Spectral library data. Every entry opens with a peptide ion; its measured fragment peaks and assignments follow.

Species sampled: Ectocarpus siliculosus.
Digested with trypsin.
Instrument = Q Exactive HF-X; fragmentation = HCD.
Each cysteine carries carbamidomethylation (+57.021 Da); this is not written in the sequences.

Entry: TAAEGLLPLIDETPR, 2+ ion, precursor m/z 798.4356
1223.7052:14% (y11)
1160.5641:14%
1059.5134:8%
1053.5945:26% (y9)
945.4735:7%
940.5093:100% (y8)
937.4769:6%
922.4759:9%
738.4015:8%
686.3726:8%
638.3533:7% (b7-H2O)
617.2863:7% (y5)
573.2910:7%
543.2780:13% (b6)
525.2662:15% (b6-H2O)
515.2808:8% (a6)
502.2624:10% (y4)
438.2025:6%
430.1939:6% (b5)
426.2223:6%
412.1807:8% (b5-H2O)
339.1334:14%
296.1054:6%
292.1290:7%
258.1081:11% (int AEG)
244.1300:12% (b3)
228.1343:8%
201.1239:7%
201.0870:9% (int AE)
200.1393:12%
181.0976:6%
175.1192:17% (y1)
173.1282:7%
173.0923:20% (b2)
147.1129:7%
145.0971:9% (a2)
136.0757:29%
129.1024:12%
120.0810:43%
110.0716:7%
Confidence in the match: 99%